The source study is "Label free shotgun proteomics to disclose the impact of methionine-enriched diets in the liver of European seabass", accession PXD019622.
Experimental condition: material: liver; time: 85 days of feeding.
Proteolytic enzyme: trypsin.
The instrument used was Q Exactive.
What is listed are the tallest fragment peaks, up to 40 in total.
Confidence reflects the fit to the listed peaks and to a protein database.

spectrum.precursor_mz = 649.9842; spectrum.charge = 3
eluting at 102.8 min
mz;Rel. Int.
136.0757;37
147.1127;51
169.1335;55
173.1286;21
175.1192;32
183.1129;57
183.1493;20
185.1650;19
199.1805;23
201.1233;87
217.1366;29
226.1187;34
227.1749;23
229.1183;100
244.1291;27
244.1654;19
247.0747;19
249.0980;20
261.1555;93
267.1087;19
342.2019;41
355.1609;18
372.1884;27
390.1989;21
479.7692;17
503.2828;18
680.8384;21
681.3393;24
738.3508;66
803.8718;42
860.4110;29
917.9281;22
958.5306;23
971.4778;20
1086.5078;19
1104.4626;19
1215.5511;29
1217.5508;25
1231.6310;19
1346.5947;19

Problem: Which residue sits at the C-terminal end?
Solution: Lysine, symbol K.

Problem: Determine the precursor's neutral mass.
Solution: Taking the proton mass 1.00728 off the m/z and then multiplying by 3 gives 1946.931 Da.

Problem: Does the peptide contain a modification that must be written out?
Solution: Modifications to report: none.

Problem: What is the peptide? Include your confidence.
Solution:
1. LDLMDEGTDARDILENK: 0.99

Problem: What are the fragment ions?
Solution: y1 (147.1127), y2 (261.1555), y3 (390.1989), y4 (503.2828), y8 (958.5306), y8^2+ (479.7692), y11 (1231.6310), y12^2+ (680.8384), y13^2+ (738.3508), y14^2+ (803.8718), y15^2+ (860.4110), y16^2+ (917.9281), b2 (229.1183), b3 (342.2019), b11 (1217.5508), y2-17 (244.1291), y3-18 (372.1884), a2 (201.1233), internal-IL-28 (199.1805), internal-IL (227.1749), internal-MD (247.0747), y12^2+ M+1 (681.3393)